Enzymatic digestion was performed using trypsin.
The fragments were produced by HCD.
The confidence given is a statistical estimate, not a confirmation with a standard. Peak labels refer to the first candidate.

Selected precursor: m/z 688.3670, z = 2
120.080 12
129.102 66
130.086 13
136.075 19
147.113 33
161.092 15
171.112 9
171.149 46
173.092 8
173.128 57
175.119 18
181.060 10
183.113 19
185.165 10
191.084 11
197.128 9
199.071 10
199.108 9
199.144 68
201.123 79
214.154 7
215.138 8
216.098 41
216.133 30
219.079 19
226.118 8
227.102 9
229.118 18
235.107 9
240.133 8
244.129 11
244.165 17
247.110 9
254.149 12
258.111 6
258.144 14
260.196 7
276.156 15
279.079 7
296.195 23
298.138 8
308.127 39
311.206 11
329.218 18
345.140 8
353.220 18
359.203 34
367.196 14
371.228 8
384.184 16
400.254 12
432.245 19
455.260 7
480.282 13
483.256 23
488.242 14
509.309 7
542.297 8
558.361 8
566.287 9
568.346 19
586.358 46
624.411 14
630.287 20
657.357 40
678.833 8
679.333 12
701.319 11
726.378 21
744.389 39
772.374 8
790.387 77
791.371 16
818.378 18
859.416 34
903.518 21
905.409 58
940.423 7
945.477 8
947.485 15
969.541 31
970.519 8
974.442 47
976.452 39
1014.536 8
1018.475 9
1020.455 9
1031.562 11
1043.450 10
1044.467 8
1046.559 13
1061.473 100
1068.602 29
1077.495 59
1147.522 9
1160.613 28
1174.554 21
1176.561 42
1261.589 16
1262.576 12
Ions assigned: y2+ at 161.092 | b2-NH3+ at 199.108 | b2+ at 216.133 | y3-CH4SO+ at 244.129 | y3+ at 308.127 | b3-H2O+ at 311.206 | b3+ at 329.218 | b4+ at 400.254 | a6+ at 558.361 | b6-H2O+ at 568.346 | b6+ at 586.358 | y9-CH4SO+ at 726.378 | y9-H2O+ at 772.374 | y9+ at 790.387 | b11+ at 969.541 | b12+ at 1068.602 | y13+ at 1160.613
Match: SKLASVPTGGAVM[Oxidation]AA
Probability correct: 99%
Modified residues: oxidation on M13
Monoisotopic mass: 1374.7177 Da
Precursor mass error: +1.3 ppm
Bond coverage: 7 of 14
Protein: Large ribosomal subunit protein P2 (rpp-2, A0A2B4S384)
Residues: 60-74
Species: Stylophora pistillata
Peptide ends: one end was not made by the enzyme
Order taken from the database: S1-K2, S5-V6, P7-A11